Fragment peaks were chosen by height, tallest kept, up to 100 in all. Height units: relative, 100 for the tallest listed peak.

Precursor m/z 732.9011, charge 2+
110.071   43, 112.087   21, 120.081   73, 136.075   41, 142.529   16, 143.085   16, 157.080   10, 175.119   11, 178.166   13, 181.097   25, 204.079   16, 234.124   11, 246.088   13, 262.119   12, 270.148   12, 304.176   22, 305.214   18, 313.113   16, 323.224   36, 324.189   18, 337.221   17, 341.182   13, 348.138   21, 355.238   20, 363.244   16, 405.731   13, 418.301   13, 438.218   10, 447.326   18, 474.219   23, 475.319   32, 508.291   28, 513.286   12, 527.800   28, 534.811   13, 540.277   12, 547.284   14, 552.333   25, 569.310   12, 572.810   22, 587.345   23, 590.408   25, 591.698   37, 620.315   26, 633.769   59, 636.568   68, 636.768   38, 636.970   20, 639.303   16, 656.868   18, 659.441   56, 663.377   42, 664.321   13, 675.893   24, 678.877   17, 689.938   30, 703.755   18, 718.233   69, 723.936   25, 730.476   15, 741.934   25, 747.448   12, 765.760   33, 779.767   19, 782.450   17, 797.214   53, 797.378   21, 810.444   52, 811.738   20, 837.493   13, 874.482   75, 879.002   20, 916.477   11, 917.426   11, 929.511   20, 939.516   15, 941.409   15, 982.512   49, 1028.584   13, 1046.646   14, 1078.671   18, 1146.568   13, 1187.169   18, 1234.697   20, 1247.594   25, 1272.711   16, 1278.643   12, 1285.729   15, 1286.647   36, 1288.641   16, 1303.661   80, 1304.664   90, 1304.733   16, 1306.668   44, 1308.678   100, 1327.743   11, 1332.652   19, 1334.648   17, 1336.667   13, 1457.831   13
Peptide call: [+304.2071]-LMNFFVFSR 90%
PTMs: a TMTpro tag on the N-terminus
Chemical formula: C64[13C]7H106N14[15N]2O15S
Theoretical neutral mass: 1463.7920 Da
Mass error: -3.0 ppm
Explained intensity: 11%
Species: Homo sapiens
Observed mass: 1463.788 Da
Order taken from the database: V6-S8
Explained peaks:
112.09 → R-NH3 immonium
120.08 → F immonium
175.12 → y(1)
305.21 → whole tag
418.30 → b(1)
508.29 → y(4)
663.38 → b(3)
810.44 → b(4)
916.48 → y(7)
939.52 → b(5)-H2O

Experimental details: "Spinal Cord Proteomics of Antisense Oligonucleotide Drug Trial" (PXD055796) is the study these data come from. Sample origin: Homo sapiens. The sample: run type: fraction series; material: spinal cord tissue; extract: high-pH reversed-phase peptide fraction; fraction: 62. For digestion, trypsin was used. Fragmentation by HCD; spectra measured on Orbitrap Astral.